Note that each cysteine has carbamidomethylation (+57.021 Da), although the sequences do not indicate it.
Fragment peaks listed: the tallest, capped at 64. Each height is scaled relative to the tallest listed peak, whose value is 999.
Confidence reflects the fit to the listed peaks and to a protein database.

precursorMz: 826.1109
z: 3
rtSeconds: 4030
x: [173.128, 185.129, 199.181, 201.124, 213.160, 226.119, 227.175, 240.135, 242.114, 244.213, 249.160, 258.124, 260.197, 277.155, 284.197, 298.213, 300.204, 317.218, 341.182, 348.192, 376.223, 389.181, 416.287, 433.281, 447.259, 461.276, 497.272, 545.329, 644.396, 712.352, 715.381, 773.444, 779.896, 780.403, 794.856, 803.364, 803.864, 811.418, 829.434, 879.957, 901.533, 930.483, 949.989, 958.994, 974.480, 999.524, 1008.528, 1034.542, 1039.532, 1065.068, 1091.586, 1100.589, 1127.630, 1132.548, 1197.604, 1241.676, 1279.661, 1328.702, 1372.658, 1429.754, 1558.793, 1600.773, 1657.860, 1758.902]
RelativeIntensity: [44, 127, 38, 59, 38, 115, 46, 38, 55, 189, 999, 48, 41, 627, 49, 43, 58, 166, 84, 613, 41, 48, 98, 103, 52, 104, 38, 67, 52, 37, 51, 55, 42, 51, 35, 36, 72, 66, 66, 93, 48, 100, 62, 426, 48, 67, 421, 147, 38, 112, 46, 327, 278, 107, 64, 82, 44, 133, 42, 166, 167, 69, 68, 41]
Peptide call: YIAIVGTTVETSNPEKEVEVGLK
Assignment confidence: 0.99
Modifications: none
Molecular formula: C110H182N26O38
Precursor mass error: +0.0 ppm
Intensity explained: 79%
Cleavages seen: 19 of 22
Ions assigned: int TV-CO at 173.13, int IA at 185.13, int TV at 201.12, int IV at 213.16, a2 at 249.16, y2 at 260.20, b2 at 277.16, int AIV at 284.20, int IAI at 298.21, y3 at 317.22, b3 at 348.19, y4 at 416.29, a4 at 433.28, b4 at 461.28, y5 at 545.33, y6 at 644.40, int PEKEVE at 712.35, y13^2 at 715.38, y7 at 773.44, y14^2 at 779.90, y14^2 isotope at 780.40, y15^2 at 829.43, y16^2 at 879.96, y8 at 901.53, y17^2 at 930.48, y18-H2O^2 at 949.99, y18^2 at 958.99, y19-H2O^2 at 999.52, y19^2 at 1008.53, y20^2 at 1065.07, y21-H2O^2 at 1091.59, y21^2 at 1100.59, y10 at 1127.63, y11 at 1241.68, y12 at 1328.70, y13 at 1429.75, y14 at 1558.79, y15 at 1657.86, y16 at 1758.90

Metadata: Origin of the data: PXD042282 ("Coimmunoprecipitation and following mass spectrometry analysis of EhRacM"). The specimen is from Entamoeba histolytica HM-1:IMSS. Experimental condition: strain: HM-1:IMSS; material: trophozoites; genotype: HA-EhRacM overexpression; treatment: DSP crosslinking; medium: BIS medium; extract: anti-HA co-immunoprecipitation eluate. The proteins had been digested by trypsin. The measurements were made on Orbitrap Fusion Lumos.